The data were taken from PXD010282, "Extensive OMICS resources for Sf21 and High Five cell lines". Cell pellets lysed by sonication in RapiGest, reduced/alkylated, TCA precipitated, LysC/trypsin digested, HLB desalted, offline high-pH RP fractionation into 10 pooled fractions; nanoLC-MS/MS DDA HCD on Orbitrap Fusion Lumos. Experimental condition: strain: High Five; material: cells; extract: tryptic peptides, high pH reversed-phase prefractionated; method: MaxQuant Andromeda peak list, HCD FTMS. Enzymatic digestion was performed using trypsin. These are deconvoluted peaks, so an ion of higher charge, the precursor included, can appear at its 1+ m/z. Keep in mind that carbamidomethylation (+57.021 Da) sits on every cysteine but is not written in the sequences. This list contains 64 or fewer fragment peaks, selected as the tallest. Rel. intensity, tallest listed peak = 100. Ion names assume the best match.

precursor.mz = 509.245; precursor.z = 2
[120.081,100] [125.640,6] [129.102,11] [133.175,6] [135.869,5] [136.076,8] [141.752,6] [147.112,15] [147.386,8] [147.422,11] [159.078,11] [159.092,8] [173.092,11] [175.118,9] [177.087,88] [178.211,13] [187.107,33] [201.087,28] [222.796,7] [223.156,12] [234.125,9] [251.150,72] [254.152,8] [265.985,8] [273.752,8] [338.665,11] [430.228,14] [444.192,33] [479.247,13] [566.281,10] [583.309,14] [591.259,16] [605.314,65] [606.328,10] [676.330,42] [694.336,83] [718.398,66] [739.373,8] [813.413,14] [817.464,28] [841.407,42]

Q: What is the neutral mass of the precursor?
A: Computed: 1016.475 Da. Method: (m/z − 1.00728) × 2.

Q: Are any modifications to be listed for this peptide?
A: No, none to report.

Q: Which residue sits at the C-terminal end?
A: It is alanine (A).

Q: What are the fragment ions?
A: F immonium at 120.081; y2-H2O at 159.078; y2 at 177.087; a2 at 223.156; b2 at 251.150; b6-H2O^2 at 338.665; y8-NH3^2 at 444.192; b4 at 479.247; b5 at 566.281; PMSQF internal at 591.259; b6-H2O at 676.330; b6 at 694.336; a7 at 813.413; b7 at 841.407

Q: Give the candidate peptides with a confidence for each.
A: LHPMSQFSA - near certain